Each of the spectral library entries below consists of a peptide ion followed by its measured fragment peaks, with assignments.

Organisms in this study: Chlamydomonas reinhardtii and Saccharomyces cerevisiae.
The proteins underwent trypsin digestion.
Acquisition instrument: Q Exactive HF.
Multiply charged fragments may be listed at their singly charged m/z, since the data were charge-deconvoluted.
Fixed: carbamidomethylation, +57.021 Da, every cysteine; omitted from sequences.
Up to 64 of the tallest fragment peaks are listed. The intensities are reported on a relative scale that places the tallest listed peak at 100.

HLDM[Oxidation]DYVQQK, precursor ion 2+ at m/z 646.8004
101.071 13 imm(Q)
103.021 7
103.039 33
110.072 42 imm(H)
117.054 6
129.054 11
129.066 6
129.102 62 y1-H2O
130.086 13 y1-NH3
134.027 6
134.993 10
136.075 16 imm(Y)
147.113 33 y1
158.092 10
159.101 10
171.113 7
175.119 29
178.053 19
184.169 7
185.165 6
186.087 10
186.124 6
200.140 6
201.123 9
204.135 20
210.025 47
223.156 28 a2
223.357 7
226.020 7
228.134 8
239.149 6
240.134 10
248.161 6
251.150 33 b2
257.161 7 y2-H2O
258.146 13 y2-NH3
275.171 7 y2
288.203 6
291.167 18
342.207 8
344.201 6
345.209 7
348.166 6 b3-H2O
357.150 7
362.201 6
385.221 8 y3-H2O
386.202 12 y3-NH3
475.286 9
484.280 7
528.275 12
590.315 7
603.315 12
613.324 10
629.307 24
636.368 8
703.401 29
768.345 7
791.300 12 b6
890.370 11 b7
978.448 15 y8-CH4SO
1042.441 7 y8
1043.585 100
1135.570 7
1228.597 23
Estimated confidence: 99%

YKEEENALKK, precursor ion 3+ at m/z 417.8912
87.056 6 imm(N)
101.071 3
102.055 15 imm(E)
110.071 3
112.087 3
115.087 5
119.049 3
120.081 7
129.066 4
129.102 100 y1-H2O
130.087 15 y1-NH3
136.076 58 imm(Y)
143.082 4
147.045 3
147.113 25 y1
158.093 3
159.077 2
169.098 4
173.129 3
175.120 15
178.052 3
189.088 4
197.129 3
201.124 3
211.120 3
213.088 3
218.151 5
221.129 17
225.396 5
226.119 4
240.135 3
241.083 6
242.187 5
247.144 6
265.961 10
275.208 12 y2
287.194 4 y5++
292.165 4 b2
299.171 4 internal NAL
315.202 14
328.060 3
388.290 12 y3
412.216 3 p-NH3+++
421.206 3 b3
429.245 3
459.330 13 y4
463.238 3
464.226 5
505.237 3
507.268 4
520.219 5
521.218 9
530.291 6
535.263 7
536.280 3 y9-NH3++
556.344 4 y5-NH3
573.370 5 y5
585.221 3
586.208 3
617.327 7
702.414 3 y6
942.491 7 y8-H2O
960.492 3 y8
1088.592 6 y9
Estimated confidence: 99%

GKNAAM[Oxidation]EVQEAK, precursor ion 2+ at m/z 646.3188
102.055 9 imm(E)
110.071 10
112.051 4
112.087 5
129.065 4
129.102 100 y1-H2O
130.087 8 y1-NH3
136.062 8
138.185 3
147.113 23 y1
148.061 8
159.077 6
169.097 6 b2-NH3
175.120 18
178.054 11
183.130 5
186.124 40 b2
201.124 13 y2-NH3
208.110 5
210.026 44
210.233 4
218.151 24 y2
224.698 13
257.123 7 internal NAA
258.110 5
275.204 4
282.157 5 b3-H2O
283.141 5 b3-NH3
296.852 5
371.202 8 b4
385.216 7
400.125 4
475.256 10 y4
503.223 4
572.936 4
614.329 5
629.287 10
631.351 10
672.322 4
703.365 6 y6
771.373 5
786.391 5
850.398 9 y7
857.432 11 y8-CH4SO
886.456 8
887.436 10
921.424 10 y8
928.467 19 y9-CH4SO
992.469 12 y9
1042.506 8
1043.539 5
1106.512 10 y10
1127.248 6
Estimated confidence: 99%

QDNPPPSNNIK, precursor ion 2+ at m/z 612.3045
86.097 17 imm(L/I)
87.056 7 imm(N)
101.071 17 a1
102.055 10
103.039 7
110.071 6
112.051 4
122.082 7
126.055 7
129.066 3
129.102 37 y1-H2O
130.087 14 y1-NH3
136.062 12
136.076 9
147.113 25 y1
155.082 4
171.077 4
173.130 7
175.120 27
178.054 13
198.089 3
200.142 4
201.124 7
210.026 7
216.099 8 a2
226.082 13 b2-H2O
227.066 13 b2-NH3
240.135 4
244.093 26 b2
244.166 4
258.146 5
296.088 7
310.140 4
313.117 5
320.125 4
323.101 6
324.082 5
340.124 17 b3-H2O
341.108 21 b3-NH3
355.071 7
355.124 3
358.137 20 b3
367.205 7
424.722 6
494.232 3
505.241 4
548.255 4
563.288 4
579.799 4
592.269 9
595.301 4
672.368 33 y6
721.366 3
732.332 7
751.414 4 y7-H2O
760.418 16
762.398 3
769.420 99 y7
848.438 9
866.475 100 y8
890.429 4
961.520 23
1205.588 13
1224.599 10
Estimated confidence: 99%

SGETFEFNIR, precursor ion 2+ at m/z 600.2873
84.045 9 imm(E-H2O)
84.081 15
85.011 9
86.097 100 imm(L/I)
101.071 6
102.055 15 imm(E)
103.022 11
103.039 5
110.072 10
112.087 6 imm(R-NH3)
118.998 10
119.053 6
120.081 63 imm(F)
121.032 6
129.103 33
130.087 9
134.994 21
135.048 8
136.076 24
143.118 5
145.061 13 b2
147.113 17
153.005 6
157.134 6
160.044 9
167.020 5
173.056 14
173.129 24
175.119 61 y1
178.053 27
185.165 13
187.072 6
187.144 14
192.103 5
199.180 10
201.087 5
201.124 15
210.026 38
211.109 6
213.162 9
215.140 10
219.149 21
228.134 21
240.135 5
247.144 6
265.120 5
286.141 7
375.208 5
485.283 5
549.312 9 y4
569.779 8
678.357 19 y5
694.317 6
781.351 20
825.427 10 y6
826.401 9
859.474 7
888.469 7
926.473 16 y7
997.470 6
1025.455 13 b9
1027.517 54
1156.561 36
1182.540 65
Estimated confidence: 99%